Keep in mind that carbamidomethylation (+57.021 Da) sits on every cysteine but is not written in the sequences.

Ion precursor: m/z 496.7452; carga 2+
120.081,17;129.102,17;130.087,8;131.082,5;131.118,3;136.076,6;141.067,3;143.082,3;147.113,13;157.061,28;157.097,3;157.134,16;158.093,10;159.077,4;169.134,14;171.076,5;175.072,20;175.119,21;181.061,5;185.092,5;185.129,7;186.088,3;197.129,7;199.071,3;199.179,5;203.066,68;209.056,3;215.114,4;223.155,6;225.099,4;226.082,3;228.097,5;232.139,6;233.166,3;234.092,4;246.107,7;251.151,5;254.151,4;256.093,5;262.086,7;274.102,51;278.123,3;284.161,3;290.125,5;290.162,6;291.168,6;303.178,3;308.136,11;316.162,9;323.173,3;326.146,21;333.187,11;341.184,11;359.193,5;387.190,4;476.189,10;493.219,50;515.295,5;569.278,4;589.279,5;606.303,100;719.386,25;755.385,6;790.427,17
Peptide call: SDAIICTGR
Conf.: confident
Formula: C39H69N13O15S
Monoisotopic mass: 991.4757 Da
Precursor error: +0.2 ppm
Matched intensity: 64%
Cleavages seen: 7 of 8
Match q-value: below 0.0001
From protein: NADP-dependent malic enzyme (maeB, B4EY66)
Residues: 303-311
Observed mass: 991.476 Da
Interpreted peaks: 175.119 [y1] | 232.139 [y2] | 333.187 [y3] | 493.219 [y4] | 606.303 [y5] | 719.386 [y6] | 790.427 [y7] | 203.066 [b2] | 274.102 [b3] | 387.190 [b4] | 158.093 [y1-NH3] | 215.114 [y2-NH3] | 316.162 [y3-NH3] | 476.189 [y4-NH3] | 589.279 [y5-NH3] | 256.093 [b3-H2O] | 175.072 [a2] | 246.107 [a3] | 359.193 [a4] | 131.082 [int TG-CO] | 141.067 [int TG-H2O] | 157.134 [int AI-CO] | 159.077 [int TG] | 185.129 [int AI] | 234.092 [int CT-CO] | 262.086 [int CT]

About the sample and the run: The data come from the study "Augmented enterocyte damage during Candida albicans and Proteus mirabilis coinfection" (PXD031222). Species in the dataset: Candida albicans and Proteus mirabilis HI4320. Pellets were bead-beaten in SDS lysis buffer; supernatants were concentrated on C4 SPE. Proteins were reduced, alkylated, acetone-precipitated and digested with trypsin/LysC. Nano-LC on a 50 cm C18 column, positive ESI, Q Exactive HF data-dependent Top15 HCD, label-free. Sample details: strain: HI4320; medium: KBM cell culture medium; treatment: none (unconditioned medium); time: 5 h. Digestion of the proteins employed trypsin. Acquired on Q Exactive HF.